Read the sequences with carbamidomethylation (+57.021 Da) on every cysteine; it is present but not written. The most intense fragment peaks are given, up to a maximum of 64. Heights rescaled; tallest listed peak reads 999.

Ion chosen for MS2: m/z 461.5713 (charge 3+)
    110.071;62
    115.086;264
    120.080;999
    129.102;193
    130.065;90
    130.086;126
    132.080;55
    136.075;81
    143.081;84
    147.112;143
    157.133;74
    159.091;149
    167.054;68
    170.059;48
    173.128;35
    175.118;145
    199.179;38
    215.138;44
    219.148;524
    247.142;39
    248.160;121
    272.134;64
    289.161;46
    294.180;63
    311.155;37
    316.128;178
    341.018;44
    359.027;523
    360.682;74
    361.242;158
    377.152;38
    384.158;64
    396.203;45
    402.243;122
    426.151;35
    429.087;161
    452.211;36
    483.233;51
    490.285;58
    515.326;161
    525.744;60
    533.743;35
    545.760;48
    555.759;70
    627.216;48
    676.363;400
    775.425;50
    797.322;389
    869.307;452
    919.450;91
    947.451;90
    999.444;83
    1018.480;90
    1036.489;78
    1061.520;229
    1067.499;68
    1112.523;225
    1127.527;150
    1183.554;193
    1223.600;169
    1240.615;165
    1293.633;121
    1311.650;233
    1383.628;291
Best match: no peptide assigned
Observed mass: 1381.692 Da

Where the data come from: Proteolysis: trypsin. Data acquired on Q Exactive. Fragments with a clear isotope pattern were recalculated as singly charged ions.